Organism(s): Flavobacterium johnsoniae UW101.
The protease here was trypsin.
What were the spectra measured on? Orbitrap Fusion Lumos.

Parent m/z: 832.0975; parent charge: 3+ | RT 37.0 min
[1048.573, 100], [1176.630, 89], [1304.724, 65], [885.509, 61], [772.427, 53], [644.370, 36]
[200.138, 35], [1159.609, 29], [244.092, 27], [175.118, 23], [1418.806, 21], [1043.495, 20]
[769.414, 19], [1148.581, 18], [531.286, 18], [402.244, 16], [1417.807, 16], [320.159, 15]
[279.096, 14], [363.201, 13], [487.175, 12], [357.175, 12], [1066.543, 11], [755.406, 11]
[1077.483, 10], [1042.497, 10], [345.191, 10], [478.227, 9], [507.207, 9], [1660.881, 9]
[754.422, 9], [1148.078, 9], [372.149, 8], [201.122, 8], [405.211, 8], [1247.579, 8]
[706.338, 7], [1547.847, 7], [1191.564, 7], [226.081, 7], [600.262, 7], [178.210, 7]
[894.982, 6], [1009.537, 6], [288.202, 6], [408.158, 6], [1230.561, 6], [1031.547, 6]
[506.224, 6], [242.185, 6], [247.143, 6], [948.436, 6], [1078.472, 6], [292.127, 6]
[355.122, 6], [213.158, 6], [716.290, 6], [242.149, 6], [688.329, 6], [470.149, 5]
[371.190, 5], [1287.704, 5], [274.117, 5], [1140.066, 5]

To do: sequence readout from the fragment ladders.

The precursor has m/z 832.0975 and charge 3+, which gives a neutral mass of 2493.271 Da.

The y-ion series, read from the C-terminus, with a start of 19.018 (water plus a proton):
y1 175.118: +156.100 = R
y2 288.202: +113.084 = L/I
y3 402.244: +114.042 = N
y4 531.286: +129.042 = E
y5 644.370: +113.084 = L/I
y6 772.427: +128.057 = Q
y7 885.509: +113.082 = L/I
y8 1048.573: +163.064 = Y
y9 1176.630: +128.057 = Q
y10 1304.724: +128.094 = K
y11 1417.807: +113.083 = L/I
y13 1660.881: +243.074 = a gap consistent with D + Q, or E + N
What is left from the last y ion to MH+: 833.40 = a gap, left open

b-ion ladder, read starting at the N-terminus, from a single proton (1.007):
b2 200.138: +199.131 = a gap consistent with A + K
b3 363.201: +163.063 = Y
b4 478.227: +115.026 = D
b6 706.338: +228.111 = a gap consistent with D + L/I, or E + V, or M + P
b8 948.436: +242.098 = a gap consistent with N + Q
b9 1077.483: +129.047 = E

The complement of y 1660.881 lies 128.07 from b 706.338: Q
The complement of y 1660.881 lies 114.03 from b 948.436: N

Together the steps give <199.131>YD<228.111>QNELKQYLQLENLR, with each open stretch written as its mass. I and L are not distinguished.

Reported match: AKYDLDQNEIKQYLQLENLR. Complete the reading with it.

199.131: AK, 199.132 by calculation
228.111: LD, 228.111 by calculation
The peptide's calculated mass is 2493.286 Da.

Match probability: 99%
Identified fragments: y1+ = 175.118, y2+ = 288.202, y3+ = 402.244, y4+ = 531.286, y5+ = 644.370, y6+ = 772.427, y7+ = 885.509, y8+ = 1048.573, y9+ = 1176.630, y10+ = 1304.724, y11+ = 1417.807, y13+ = 1660.881, y14++ = 894.982, y17++ = 1066.543, y18++ = 1148.078, b2+ = 200.138, b3+ = 363.201, b4+ = 478.227, b6+ = 706.338, b8+ = 948.436, b9+ = 1077.483, y6-H2O+ = 754.422, y6-NH3+ = 755.406, y8-NH3+ = 1031.547, y9-NH3+ = 1159.609, y10-NH3+ = 1287.704, b3-H2O+ = 345.191, b6-H2O+ = 688.329, LQ internal = 242.149, IK internal = 242.185, DQ internal = 244.092, YD internal = 279.096, QY internal = 292.127, LDQ internal = 357.175, QLE internal = 371.190, QNE internal = 372.149, QYL internal = 405.211, DQNE internal = 487.175, YDLD internal = 507.207, y18++ 13C = 1148.581, y11+ 13C = 1418.806